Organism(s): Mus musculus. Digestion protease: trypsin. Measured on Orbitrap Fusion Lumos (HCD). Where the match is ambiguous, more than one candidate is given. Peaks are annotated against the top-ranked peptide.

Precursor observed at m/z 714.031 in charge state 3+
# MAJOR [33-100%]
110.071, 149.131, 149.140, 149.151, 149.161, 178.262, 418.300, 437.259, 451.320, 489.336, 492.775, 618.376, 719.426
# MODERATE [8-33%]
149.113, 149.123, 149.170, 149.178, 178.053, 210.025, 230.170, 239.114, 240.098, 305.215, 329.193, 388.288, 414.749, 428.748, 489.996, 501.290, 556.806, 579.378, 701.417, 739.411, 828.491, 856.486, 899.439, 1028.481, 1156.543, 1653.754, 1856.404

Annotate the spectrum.
y1 +K(tmtpro) 451.320
y2 +Q 579.378
y3 +C(cam) 739.411
y4 +C(cam) 899.439
y5 +E 1028.481
y6 +Q 1156.543
b1 +(tmtpro)-L 418.300
b2 +A 489.336
b3 +E 618.376
b4 +T 719.426
b5 +H 856.486
b5 2+ 428.748
b6 2+ +Q 492.775
b7 2+ +Q 556.806
b4-H2O 701.417
a5 828.491
internal-TH 239.114
Imm-H 110.071
whole tag 305.215

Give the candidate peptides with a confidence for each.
{"(tmtpro)-LAETHQQEC(cam)C(cam)QK(tmtpro)": "very strong, 99%"}

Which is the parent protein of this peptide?
Sorting nexin-5 (Snx5, Q9D8U8), residues 338 to 349.